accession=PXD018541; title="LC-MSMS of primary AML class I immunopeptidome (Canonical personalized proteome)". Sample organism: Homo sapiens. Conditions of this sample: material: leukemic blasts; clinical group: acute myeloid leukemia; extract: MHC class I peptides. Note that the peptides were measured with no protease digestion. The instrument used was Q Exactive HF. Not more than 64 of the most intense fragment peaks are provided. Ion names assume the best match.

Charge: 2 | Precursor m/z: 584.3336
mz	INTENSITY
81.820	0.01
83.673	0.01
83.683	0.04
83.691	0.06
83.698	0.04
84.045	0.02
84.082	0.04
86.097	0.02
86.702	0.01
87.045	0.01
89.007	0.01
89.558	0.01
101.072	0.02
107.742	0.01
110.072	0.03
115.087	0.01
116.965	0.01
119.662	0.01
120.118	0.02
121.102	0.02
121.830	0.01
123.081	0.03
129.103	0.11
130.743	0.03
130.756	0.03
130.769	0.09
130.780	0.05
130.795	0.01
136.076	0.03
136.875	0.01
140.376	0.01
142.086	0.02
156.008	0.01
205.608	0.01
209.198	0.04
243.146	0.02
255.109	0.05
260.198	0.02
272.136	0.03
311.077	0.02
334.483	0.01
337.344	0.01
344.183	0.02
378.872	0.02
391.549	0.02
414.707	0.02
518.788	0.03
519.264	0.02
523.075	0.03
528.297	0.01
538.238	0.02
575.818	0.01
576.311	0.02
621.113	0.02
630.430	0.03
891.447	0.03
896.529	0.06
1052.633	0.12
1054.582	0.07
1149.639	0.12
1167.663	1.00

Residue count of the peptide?
Residue count: 9.

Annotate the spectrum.
260.20 y2+ | 630.43 y5+ | 896.53 y7+ | 1052.63 y8+ | 272.14 b2+ | 538.24 b4+ | 518.79 b8++ | 255.11 b2-NH3+ | 891.45 b7-NH3+ | 575.82 precursor-NH3++ | 1167.66 precursor+ | 84.05 imm. E-H2O | 84.08 imm. K-NH3 | 86.10 imm. L/I | 110.07 imm. H

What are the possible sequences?
DRHERITKL (prob. 0.99)

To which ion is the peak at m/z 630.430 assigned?
The m/z 630.430 peak is y5+, meaning the last 5 residues (RITKL), charge 1+.